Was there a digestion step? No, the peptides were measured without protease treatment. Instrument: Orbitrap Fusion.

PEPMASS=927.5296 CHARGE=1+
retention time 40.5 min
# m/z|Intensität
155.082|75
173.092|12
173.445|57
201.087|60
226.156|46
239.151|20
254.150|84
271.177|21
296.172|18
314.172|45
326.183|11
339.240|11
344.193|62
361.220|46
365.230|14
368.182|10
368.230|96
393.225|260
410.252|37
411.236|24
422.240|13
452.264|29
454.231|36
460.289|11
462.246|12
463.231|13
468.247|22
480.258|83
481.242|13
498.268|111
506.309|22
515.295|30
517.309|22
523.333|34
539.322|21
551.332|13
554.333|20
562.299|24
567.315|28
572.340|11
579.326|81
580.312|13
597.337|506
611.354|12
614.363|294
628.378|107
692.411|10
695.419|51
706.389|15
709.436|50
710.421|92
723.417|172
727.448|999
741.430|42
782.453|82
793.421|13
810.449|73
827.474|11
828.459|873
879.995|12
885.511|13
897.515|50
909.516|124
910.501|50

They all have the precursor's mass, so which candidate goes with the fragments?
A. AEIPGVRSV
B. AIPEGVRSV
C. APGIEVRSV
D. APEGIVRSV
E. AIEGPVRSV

A, that is, AEIPGVRSV. Per candidate, the matched b and y ions number 11 for A, 7 for B, 6 for C, 6 for D and 8 for E.

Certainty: high
Ions assigned:
* 155.082 = internal PG
* 173.092 = a2
* 201.087 = b2
* 254.150 = internal PGV
* 314.172 = b3
* 361.220 = y3
* 410.252 = internal PGVR
* 460.289 = y4
* 468.247 = b5
* 517.309 = y5
* 539.322 = a6
* 567.315 = b6
* 597.337 = y6-NH3
* 614.363 = y6
* 695.419 = a7
* 706.389 = b7-NH3
* 709.436 = y7-H2O
* 710.421 = y7-NH3
* 723.417 = b7
* 727.448 = y7
* 782.453 = a8
* 793.421 = b8-NH3
* 810.449 = b8
* 909.516 = p-H2O
* 910.501 = p-NH3